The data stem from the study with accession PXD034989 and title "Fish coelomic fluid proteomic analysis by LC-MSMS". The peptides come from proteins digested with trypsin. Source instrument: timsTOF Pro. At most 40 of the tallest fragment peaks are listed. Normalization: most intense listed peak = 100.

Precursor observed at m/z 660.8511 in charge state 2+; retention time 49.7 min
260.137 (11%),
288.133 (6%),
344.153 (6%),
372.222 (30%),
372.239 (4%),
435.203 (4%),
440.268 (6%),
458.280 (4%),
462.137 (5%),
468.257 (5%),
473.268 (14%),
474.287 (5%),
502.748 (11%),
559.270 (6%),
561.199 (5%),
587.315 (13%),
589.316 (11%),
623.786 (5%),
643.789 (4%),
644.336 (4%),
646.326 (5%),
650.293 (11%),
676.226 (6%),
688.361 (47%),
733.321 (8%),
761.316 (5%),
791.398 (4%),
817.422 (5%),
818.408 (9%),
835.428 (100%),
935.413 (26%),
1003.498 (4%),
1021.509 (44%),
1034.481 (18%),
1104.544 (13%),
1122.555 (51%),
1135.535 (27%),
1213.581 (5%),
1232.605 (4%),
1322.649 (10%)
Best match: VVTWFTNTPQK
Posterior probability: 99%
Modified residues: none
Formula: C62H93N15O17
Calculated monoisotopic mass: 1319.6874 Da
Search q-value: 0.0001
Residues the ladder does not order: P9-K11
What each peak is: 835.428 y7, 1122.555 y9, 688.361 y6, 1021.509 y8, 372.222 y3, 473.268 y4, 1104.544 y9-H2O, 587.315 y5, 502.748 y8-NH3²⁺, 260.137 internal TW-CO, 818.408 y7-NH3, 288.133 internal TW, 468.257 b4-H2O, 817.422 y7-H2O, 1003.498 y8-H2O, 435.203 internal TWF